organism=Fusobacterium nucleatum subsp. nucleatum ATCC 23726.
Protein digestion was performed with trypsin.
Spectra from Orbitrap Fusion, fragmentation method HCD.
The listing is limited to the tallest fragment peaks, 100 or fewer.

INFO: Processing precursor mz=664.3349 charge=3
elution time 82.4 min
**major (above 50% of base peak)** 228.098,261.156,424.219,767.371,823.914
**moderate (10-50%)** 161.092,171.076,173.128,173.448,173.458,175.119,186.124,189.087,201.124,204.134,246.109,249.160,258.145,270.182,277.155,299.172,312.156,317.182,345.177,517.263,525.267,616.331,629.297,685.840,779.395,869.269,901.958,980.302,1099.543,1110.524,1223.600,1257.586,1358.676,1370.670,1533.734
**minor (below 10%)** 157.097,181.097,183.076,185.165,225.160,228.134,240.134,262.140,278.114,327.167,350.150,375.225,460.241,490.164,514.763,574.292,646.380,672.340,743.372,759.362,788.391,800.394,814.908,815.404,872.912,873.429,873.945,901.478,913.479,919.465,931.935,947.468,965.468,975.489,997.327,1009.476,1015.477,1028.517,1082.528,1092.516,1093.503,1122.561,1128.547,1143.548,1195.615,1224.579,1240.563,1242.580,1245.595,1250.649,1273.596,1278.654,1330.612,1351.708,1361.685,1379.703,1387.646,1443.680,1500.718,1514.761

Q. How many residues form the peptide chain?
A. Length: 18 residues.

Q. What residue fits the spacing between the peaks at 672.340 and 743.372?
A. The gap comes to 71.032. The residue that fits is alanine (A), residue mass 71.037.

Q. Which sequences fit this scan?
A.
  STGVLYLNDREAFTYGGK, very high

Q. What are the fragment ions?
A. 204.134 = y2, 261.156 = y3, 424.219 = y4, 525.267 = y5, 672.340 = y6, 743.372 = y7, 1028.517 = y9, 514.763 = y9 2+, 1143.548 = y10, 1257.586 = y11, 629.297 = y11 2+, 1370.670 = y12, 685.840 = y12 2+, 1533.734 = y13, 767.371 = y13 2+, 823.914 = y14 2+, 901.958 = y16 2+, 189.087 = b2, 246.109 = b3, 345.177 = b4, 186.124 = y2-H2O, 1240.563 = y11-NH3, 814.908 = y14-H2O 2+, 815.404 = y14-NH3 2+, 171.076 = b2-H2O, 228.098 = b3-H2O, 327.167 = b4-H2O, 161.092 = a2, 317.182 = a4, 157.097 = GV internal, 228.134 = LN internal, 240.134 = TGV-H2O internal, 249.160 = LY-CO internal, 258.145 = TGV internal, 270.182 = GVL internal, 277.155 = LY internal, 278.114 = YGG internal
Probably mixed in: ISYWYVGPESK, charge 2, m/z 664.83; its peaks: 201.124 = b2, 460.241 = y4, 517.263 = y5, 616.331 = y6, 779.395 = y7, 965.468 = y8